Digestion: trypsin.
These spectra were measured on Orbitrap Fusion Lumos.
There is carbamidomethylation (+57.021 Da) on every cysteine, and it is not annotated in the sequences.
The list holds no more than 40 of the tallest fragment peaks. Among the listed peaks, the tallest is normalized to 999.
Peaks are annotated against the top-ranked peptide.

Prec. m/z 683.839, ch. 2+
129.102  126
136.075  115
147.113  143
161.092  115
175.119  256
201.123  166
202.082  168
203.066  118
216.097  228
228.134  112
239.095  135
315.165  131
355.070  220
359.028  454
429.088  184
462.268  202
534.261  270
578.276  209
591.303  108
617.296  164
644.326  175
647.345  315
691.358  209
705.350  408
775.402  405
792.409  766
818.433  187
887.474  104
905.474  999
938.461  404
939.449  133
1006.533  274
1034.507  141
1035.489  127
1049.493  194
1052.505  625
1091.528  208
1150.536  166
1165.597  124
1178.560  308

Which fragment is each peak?
1052.505 → y9
775.402 → y7
938.461 → y8
647.345 → y6
534.261 → y5
175.119 → y1
202.082 → b2
1034.507 → y9-18
315.165 → b3
1035.489 → y9-17
1165.597 → y10
136.075 → immonium Y

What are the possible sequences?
{"NSLNYQLSSANR": "99%"}

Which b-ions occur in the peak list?
b2 and b3.

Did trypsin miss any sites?
None present.

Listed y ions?
y1, y5, y6, y7, y8, y9 and y10.